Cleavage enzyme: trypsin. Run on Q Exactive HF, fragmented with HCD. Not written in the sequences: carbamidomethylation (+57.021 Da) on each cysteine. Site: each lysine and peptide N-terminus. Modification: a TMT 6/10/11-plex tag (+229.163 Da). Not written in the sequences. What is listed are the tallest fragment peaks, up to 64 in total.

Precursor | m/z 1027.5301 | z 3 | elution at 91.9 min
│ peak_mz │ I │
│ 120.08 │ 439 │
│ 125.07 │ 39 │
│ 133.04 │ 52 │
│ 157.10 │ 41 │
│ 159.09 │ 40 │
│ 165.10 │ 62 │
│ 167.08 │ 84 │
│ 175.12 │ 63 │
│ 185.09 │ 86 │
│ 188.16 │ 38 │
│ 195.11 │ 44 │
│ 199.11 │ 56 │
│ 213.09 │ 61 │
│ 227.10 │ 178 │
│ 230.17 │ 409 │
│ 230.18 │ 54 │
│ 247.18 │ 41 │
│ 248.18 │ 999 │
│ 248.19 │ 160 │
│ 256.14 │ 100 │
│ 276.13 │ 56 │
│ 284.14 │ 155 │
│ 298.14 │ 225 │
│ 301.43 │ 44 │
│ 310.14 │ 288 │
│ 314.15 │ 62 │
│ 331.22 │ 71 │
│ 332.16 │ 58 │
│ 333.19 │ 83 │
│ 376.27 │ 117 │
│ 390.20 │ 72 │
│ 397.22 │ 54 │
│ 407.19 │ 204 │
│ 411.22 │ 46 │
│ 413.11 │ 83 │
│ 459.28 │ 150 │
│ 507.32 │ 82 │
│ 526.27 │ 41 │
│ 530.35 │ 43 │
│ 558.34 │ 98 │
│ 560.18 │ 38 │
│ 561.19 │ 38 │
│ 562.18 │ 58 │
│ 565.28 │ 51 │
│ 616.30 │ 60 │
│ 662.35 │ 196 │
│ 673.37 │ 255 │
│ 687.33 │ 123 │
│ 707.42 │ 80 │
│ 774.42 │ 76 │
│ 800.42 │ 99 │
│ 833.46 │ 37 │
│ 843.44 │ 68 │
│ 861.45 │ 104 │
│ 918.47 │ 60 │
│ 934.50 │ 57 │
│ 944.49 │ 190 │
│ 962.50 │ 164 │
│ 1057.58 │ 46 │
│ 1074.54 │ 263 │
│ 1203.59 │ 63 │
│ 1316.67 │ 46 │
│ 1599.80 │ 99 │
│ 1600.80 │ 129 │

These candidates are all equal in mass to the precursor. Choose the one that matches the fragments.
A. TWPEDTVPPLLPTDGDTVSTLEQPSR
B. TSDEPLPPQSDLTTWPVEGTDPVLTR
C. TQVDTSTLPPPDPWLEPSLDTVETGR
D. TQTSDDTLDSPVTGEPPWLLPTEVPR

C: TQVDTSTLPPPDPWLEPSLDTVETGR.

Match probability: 99%
Fragment annotation: Imm-W = 159.09, y1 = 175.12, whole tag = 230.17, internal-PPD = 310.14, b1 = 331.22, y3 = 333.19, internal-PWL = 397.22, internal-PPPD = 407.19, b2 = 459.28, internal-PWLE = 526.27, a3 = 530.35, b3 = 558.34, y6 = 662.35, b4 = 673.37, b5 = 774.42, a6 = 833.46, b6-18 = 843.44, b6 = 861.45, a7 = 934.50, b7-18 = 944.49, b7 = 962.50, b8-18 = 1057.58, y10 = 1074.54, y11 = 1203.59, y12 = 1316.67, y14 = 1599.80, y14 13C = 1600.80